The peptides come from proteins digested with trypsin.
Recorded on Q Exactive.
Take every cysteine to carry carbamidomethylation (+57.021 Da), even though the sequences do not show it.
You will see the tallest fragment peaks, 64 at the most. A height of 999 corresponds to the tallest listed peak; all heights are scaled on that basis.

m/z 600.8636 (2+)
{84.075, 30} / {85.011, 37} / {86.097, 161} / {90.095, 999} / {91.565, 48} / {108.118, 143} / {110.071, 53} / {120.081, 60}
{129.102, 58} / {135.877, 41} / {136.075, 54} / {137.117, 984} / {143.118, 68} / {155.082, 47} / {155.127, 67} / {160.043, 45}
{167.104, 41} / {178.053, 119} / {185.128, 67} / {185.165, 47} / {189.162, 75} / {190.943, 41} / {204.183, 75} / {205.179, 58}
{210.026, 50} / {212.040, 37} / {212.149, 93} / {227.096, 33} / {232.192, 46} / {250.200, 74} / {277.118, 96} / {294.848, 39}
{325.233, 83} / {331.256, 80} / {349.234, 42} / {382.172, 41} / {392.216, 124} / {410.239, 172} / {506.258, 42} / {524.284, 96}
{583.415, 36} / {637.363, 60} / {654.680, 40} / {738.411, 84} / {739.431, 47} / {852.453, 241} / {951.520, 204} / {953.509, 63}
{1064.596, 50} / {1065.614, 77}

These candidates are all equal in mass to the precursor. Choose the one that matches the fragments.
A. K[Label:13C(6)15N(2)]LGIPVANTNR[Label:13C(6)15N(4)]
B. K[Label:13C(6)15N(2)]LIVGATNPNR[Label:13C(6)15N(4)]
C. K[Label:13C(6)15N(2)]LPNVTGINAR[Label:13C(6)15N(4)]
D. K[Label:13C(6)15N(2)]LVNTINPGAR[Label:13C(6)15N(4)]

The answer is D, K[Label:13C(6)15N(2)]LVNTINPGAR[Label:13C(6)15N(4)].

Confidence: 0.99
Explained peaks: {"L/I immonium": 86.10, "y1": 185.13, "b2-H2O": 232.19, "b2": 250.20, "b3-H2O": 331.26, "y4": 410.24, "y5": 524.28, "y6": 637.36, "y7": 738.41, "y8": 852.45, "y9": 951.52, "y10": 1064.60}